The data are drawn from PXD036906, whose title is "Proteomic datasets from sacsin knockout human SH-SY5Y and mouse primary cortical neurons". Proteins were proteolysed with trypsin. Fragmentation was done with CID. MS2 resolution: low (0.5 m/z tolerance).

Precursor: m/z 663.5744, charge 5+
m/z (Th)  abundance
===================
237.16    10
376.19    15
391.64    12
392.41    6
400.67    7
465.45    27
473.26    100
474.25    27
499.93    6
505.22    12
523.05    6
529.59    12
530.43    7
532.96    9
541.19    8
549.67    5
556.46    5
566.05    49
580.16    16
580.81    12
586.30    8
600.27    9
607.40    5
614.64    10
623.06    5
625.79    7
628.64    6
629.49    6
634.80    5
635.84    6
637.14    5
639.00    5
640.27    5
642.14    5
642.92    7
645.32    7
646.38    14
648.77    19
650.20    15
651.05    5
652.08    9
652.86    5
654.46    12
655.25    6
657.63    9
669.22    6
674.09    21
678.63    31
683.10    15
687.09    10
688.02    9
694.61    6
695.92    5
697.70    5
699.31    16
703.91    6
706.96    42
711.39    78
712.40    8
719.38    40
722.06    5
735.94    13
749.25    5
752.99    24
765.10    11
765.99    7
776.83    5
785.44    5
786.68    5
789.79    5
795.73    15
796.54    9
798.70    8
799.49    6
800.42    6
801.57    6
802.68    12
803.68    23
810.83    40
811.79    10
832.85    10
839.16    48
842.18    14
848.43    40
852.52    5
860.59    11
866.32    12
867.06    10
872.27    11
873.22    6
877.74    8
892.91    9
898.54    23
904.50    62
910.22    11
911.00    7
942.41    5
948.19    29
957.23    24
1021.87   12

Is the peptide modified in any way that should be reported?
Yes - a TMT 6/10/11-plex tag on the N-terminus and a TMT 6/10/11-plex tag on K26.

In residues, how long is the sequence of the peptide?
Residue count: 26.

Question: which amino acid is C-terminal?
That is lysine (K).

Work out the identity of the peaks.
376.19: y1 | 473.26: y2 | 237.16: y2++ | 586.30: y3 | 699.31: y4 | 719.38: y17+++ | 752.99: y18+++ | 839.16: y20+++ | 600.27: b4 | 474.25: y2 iso1

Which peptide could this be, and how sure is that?
(tmt)-SLGLSLEETPVVFENVSFHQATILPK(tmt)
Confidence: very strong

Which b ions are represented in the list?
b4.